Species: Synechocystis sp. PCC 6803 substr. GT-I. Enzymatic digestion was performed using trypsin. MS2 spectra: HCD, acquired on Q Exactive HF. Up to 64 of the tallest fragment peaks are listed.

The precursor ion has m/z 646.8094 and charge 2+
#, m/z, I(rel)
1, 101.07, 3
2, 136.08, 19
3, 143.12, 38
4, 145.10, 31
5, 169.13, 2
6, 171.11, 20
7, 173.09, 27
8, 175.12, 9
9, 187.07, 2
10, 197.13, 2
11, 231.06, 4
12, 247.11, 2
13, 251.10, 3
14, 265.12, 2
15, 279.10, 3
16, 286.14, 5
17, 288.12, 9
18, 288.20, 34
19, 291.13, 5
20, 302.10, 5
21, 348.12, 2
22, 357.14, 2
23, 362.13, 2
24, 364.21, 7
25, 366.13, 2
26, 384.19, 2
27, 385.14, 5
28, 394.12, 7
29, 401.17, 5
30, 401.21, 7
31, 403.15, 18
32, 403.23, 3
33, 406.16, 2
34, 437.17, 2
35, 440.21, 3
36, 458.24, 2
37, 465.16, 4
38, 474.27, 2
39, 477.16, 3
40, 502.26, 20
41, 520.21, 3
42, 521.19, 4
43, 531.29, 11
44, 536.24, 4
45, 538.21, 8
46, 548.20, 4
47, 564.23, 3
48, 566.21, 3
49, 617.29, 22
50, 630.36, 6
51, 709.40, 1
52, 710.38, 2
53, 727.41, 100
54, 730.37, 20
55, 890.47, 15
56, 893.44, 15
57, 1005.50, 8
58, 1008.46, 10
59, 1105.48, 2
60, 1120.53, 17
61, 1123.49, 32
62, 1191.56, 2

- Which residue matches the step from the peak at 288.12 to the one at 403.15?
  The spacing comes out at 115.03. That corresponds to aspartate (D), residue mass 115.03.

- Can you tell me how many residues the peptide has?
  12 residues in total.

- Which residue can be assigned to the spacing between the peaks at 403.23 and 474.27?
  Delta = 71.04; match: alanine (A) (residue mass 71.04).

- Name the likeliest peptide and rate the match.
  TADDYPVGADIR
Assignment confidence: 99%

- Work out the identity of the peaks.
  {"136.08": "Imm-Y", "145.10": "a2", "169.13": "internal PV-28", "173.09": "b2", "175.12": "y1", "187.07": "internal AD", "197.13": "internal PV", "231.06": "internal DD", "251.10": "internal DY-28", "279.10": "internal DY", "288.12": "b3", "288.20": "y2", "302.10": "internal ADD", "364.21": "y7^2", "385.14": "b4-18", "394.12": "internal DDY", "403.15": "b4", "403.23": "y3", "440.21": "internal PVGAD", "465.16": "internal ADDY", "474.27": "y4", "531.29": "y5", "538.21": "a5", "548.20": "b5-18", "566.21": "b5", "630.36": "y6", "709.40": "y7-18", "710.38": "y7-17", "727.41": "y7", "890.47": "y8", "1005.50": "y9", "1120.53": "y10", "1191.56": "y11"}
Likely interfering peptide: AVDDYIDTPER/2 at m/z 647.30, with b2 171.11, b3 286.14, b4 401.17, y3 401.21, y4 502.26, b5 564.23, y5 617.29, y6 730.37, y7 893.44, y8 1008.46, y9 1123.49